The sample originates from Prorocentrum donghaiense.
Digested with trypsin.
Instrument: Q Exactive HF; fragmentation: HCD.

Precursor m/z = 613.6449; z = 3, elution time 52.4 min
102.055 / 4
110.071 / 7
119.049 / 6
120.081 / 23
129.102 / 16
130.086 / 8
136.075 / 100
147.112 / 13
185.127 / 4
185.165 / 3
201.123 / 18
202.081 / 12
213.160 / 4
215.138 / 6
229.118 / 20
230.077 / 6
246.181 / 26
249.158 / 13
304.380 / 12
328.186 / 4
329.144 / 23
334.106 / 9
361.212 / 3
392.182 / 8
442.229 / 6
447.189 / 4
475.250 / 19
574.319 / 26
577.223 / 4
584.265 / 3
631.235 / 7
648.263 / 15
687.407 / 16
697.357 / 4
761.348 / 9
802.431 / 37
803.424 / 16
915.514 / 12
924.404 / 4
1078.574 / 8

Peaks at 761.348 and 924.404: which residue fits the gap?
Delta = 163.056; match: tyrosine (Y) (residue mass 163.063).

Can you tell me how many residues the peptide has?
It contains 16 residues.

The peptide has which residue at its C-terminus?
Lysine (K).

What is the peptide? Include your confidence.
1) SNLDM(ox)ALYIDIVNDVK, probability 0.99

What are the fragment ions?
147.112 y1 | 246.181 y2 | 361.212 y3 | 475.250 y4 | 574.319 y5 | 687.407 y6 | 802.431 y7 | 915.514 y8 | 1078.574 y9 | 202.081 b2 | 577.223 b5 | 648.263 b6 | 761.348 b7 | 924.404 b8 | 129.102 y1-H2O | 130.086 y1-NH3 | 584.265 b6-CH4SO | 631.235 b6-NH3 | 185.127 internal-AL | 185.165 internal-IV-CO | 201.123 internal-LD-CO | 213.160 internal-IV | 229.118 internal-LD | 230.077 internal-ND | 328.186 internal-DIV | 329.144 internal-VND | 334.106 internal-DM(ox)A | 392.182 internal-YID | 442.229 internal-DIVN | 447.189 internal-LDM(ox)A | 136.075 Y immonium

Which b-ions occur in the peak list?
b2, b5, b6, b7 and b8.